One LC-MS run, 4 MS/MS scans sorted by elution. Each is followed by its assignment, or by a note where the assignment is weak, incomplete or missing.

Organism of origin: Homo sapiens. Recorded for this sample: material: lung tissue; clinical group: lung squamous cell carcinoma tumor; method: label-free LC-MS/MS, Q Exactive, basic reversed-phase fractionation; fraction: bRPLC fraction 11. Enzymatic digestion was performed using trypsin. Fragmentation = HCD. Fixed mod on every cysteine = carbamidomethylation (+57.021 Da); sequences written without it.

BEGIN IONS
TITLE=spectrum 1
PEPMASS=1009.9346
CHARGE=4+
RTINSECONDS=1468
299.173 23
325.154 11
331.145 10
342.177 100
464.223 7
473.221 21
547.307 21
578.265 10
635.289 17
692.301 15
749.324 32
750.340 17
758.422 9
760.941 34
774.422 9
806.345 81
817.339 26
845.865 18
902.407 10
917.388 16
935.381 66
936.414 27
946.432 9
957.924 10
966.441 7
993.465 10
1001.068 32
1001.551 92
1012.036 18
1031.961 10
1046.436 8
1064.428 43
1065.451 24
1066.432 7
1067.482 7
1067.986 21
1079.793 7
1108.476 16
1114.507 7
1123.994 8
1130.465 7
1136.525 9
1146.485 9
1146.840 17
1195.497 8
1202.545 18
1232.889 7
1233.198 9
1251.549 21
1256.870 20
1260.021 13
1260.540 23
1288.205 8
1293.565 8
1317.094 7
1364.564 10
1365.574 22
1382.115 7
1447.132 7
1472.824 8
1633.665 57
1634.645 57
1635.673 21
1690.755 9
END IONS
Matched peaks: 464.223 (y4), 578.265 (y6), 635.289 (y7), 692.301 (y8), 749.324 (y9), 806.345 (y10), 935.381 (y11), 1064.428 (y12), 1364.564 (y14), 1633.665 (y17), 1260.021 (y24++), 1108.476 (y31+++), 342.177 (b3), 473.221 (b4), 817.339 (b14++), 1202.545 (b20++), 917.388 (y11-H2O), 1046.436 (y12-H2O), 325.154 (b3-NH3), 1136.525 (b19-NH3++), 1635.673 (b28-H2O++), 331.145 (internal QAM)
ID: [Carbamyl]-VQAMQISSEKEEDDNEKRQDPGDNWEEGGGGGGGMEK, 90%
Calculated mass: 4035.7083 Da | From protein: Protein CDV3 homolog (CDV3, Q9UKY7) | Location: 100-136 | Observed mass: 4035.709 Da

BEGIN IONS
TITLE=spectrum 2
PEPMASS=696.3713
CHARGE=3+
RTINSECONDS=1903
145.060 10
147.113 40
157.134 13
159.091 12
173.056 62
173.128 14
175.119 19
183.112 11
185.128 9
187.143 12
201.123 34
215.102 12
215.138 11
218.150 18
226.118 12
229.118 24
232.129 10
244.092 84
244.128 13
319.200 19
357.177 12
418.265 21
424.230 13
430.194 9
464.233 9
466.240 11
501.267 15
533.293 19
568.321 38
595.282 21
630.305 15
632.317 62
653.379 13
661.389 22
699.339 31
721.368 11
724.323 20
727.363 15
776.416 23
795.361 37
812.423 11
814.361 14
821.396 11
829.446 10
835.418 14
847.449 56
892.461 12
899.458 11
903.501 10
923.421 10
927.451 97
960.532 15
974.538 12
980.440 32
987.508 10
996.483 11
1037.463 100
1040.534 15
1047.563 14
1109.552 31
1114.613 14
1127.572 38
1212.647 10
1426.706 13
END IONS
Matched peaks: 147.113 (y1), 218.150 (y2), 319.200 (y3), 418.265 (y4), 533.293 (y5), 661.389 (y6), 776.416 (y7), 847.449 (y8), 424.230 (y8++), 960.532 (y9), 1047.563 (y10), 987.508 (y19++), 229.118 (b2), 357.177 (b4), 812.423 (b8), 927.451 (b9), 464.233 (b9++), 1040.534 (b10), 1127.572 (b11), 1426.706 (b14), 835.418 (b16++), 829.446 (y8-H2O), 1109.552 (b11-H2O), 201.123 (a2), 899.458 (a9), 145.060 (internal DG-CO), 157.134 (internal LA-CO), 173.056 (internal DG), 185.128 (internal LA), 215.102 (internal DV), 244.092 (internal DGA), 244.128 (internal DK), 430.194 (internal ADKD)
ID: LDGARLEGDLSLADKDVTAK, 55%; else LDAGRLEGDLSLADKDVTAK, 35%
Observed mass: 2086.092 Da

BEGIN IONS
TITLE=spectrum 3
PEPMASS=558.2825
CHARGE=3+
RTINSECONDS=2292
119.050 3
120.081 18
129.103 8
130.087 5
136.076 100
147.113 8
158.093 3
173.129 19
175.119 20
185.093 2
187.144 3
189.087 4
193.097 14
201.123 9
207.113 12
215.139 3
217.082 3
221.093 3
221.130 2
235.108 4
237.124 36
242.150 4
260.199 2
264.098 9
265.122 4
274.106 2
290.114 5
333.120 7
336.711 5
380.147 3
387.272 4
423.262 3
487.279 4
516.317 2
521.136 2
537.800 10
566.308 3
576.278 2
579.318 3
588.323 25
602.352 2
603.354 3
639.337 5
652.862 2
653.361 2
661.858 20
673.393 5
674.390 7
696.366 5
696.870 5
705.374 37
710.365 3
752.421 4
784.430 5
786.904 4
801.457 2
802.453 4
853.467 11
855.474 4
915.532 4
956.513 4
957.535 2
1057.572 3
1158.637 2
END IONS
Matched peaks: 175.119 (y1), 387.272 (y3), 516.317 (y4), 336.711 (y5++), 801.457 (y6), 487.279 (y8++), 537.800 (y9++), 588.323 (y10++), 661.858 (y11++), 705.374 (y12++), 786.904 (y13++), 264.098 (b2), 158.093 (y1-NH3), 784.430 (y6-NH3), 855.474 (y7-NH3), 956.513 (y8-NH3), 1057.572 (y9-NH3), 579.318 (y10-H2O++), 696.366 (y12-H2O++), 333.120 (b3-H2O), 207.113 (internal SF-CO), 235.108 (internal SF), 120.081 (immonium F), 136.076 (immonium Y), 696.870 (y12-H2O++ iso1)
ID: [Carbamyl]-GYSFTTTAEREIVR, 99%
Calculated mass: 1671.8216 Da | Observed mass: 1671.826 Da

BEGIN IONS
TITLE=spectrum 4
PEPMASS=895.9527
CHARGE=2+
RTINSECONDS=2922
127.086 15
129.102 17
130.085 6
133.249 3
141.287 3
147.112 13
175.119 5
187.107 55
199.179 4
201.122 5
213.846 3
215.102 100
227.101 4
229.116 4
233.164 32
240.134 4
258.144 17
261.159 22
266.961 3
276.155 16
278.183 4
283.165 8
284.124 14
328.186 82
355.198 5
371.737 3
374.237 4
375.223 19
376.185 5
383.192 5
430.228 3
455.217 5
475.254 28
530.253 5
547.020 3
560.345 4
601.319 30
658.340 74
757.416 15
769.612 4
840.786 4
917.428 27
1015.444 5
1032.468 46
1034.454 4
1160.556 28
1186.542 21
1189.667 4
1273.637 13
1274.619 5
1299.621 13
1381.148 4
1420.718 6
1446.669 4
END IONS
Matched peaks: 147.112 (y1), 276.155 (y2), 375.223 (y3), 601.319 (y5), 658.340 (y6), 1032.468 (y9), 215.102 (b2), 328.186 (b3), 475.254 (b4), 129.102 (y1-H2O), 130.085 (y1-NH3), 258.144 (y2-H2O), 1015.444 (y9-NH3), 1186.542 (y10-NH3), 1299.621 (y11-NH3), 187.107 (a2), 201.122 (internal EV-CO), 227.101 (internal PE), 229.116 (internal EV), 233.164 (internal LF-CO), 261.159 (internal LF), 284.124 (internal GPE), 383.192 (internal VGPE)
ID: DVLFLK[Carbamyl]DCVGPEVEK, 50%; else [Carbamyl]-DVLFLKDCVGPEVEK, 50%
From protein: Phosphoglycerate kinase 1 (PGK1, P00558) | Location: 92-106 | Observed mass: 1789.891 Da